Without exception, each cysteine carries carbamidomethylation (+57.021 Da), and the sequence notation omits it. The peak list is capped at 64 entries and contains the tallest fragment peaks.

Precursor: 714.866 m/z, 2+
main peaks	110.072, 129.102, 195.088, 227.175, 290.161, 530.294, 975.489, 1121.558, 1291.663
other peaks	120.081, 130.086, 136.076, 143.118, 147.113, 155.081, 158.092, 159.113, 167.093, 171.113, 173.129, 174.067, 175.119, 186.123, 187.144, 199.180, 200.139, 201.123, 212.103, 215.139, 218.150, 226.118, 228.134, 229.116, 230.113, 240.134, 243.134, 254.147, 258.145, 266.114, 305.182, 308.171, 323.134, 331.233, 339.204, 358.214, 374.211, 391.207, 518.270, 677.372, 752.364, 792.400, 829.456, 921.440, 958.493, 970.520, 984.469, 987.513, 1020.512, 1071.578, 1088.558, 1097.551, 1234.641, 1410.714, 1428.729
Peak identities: 175.119 -> y1 +R; 374.211 -> y3 +QA; 677.372 -> y5 +LW(+3.99); 792.400 -> y6 +D; 921.440 -> y7 +E; 1020.512 -> y8 +V; 1121.558 -> y9 +T; 1234.641 -> y10 +L; 1291.663 -> y11 +G; 195.088 -> b2 +HG; 308.171 -> b3 +L; 752.364 -> b7; 158.092 -> y1-NH3; 290.161 -> b3-H2O; 391.207 -> b4-H2O; 167.093 -> a2; 1428.729 -> precursor; 143.118 -> int. GL-CO; 171.113 -> int. GL; 173.129 -> int. TV-CO; 187.144 -> int. LT-CO; 201.123 -> int. TV; 215.139 -> int. LT; 229.116 -> int. VE; 110.072 -> immonium H
Match: HGLTVEDLW(+3.99)QAR
Conf.: 85%
Bond coverage: 9 of 11; Observed mass: 1427.717 Da; Residues whose order the peaks leave open: L8-W9, Q10-A11

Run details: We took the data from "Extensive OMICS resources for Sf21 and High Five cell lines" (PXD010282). The study's record names Spodoptera frugiperda and Trichoplusia ni. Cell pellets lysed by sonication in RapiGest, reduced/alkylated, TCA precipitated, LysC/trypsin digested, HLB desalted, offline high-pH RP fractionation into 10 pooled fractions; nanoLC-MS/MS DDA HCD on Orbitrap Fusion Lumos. Sample details: strain: Sf21; material: cells; extract: tryptic peptides, high pH reversed-phase prefractionated; method: MaxQuant Andromeda peak list, HCD FTMS. Enzyme used for proteolysis: trypsin. Multiply charged fragments may be listed at their singly charged m/z, since the data were charge-deconvoluted.